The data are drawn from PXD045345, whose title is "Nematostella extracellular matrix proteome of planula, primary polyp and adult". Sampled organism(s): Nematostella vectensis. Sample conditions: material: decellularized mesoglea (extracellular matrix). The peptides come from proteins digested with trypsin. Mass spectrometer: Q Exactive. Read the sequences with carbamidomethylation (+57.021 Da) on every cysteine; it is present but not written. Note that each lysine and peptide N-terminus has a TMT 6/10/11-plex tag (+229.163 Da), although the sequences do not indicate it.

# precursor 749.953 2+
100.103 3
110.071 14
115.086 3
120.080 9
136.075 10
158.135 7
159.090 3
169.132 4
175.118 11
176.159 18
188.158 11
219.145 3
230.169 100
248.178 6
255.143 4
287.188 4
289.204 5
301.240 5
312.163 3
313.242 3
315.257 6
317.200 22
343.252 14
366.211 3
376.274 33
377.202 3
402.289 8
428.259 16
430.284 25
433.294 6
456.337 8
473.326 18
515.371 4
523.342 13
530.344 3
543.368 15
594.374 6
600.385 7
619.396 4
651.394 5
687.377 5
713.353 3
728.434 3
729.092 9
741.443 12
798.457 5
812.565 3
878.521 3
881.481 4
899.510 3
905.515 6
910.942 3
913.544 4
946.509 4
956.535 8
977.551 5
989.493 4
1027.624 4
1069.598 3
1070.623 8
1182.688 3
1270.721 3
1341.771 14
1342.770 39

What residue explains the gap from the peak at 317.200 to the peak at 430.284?
The residue mass of leucine or isoleucine (L/I) is 113.084, which matches the gap of 113.084.

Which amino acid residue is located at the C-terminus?
Lysine (K).

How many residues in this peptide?
Number of residues: 10.

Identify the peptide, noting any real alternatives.
SLIGTGFAFK (firm, 99%)

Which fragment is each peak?
imm. F 120.080
intact tag 230.169
a1 289.204
b1 317.200
y1 376.274
a2 402.289
b2 430.284
a3 515.371
y2 523.342
b3 543.368
y3 594.374
b4 600.385
y4 741.443
y5 798.457
y6 899.510
b7 905.515
y7 956.535
y8 1069.598
y9 1182.688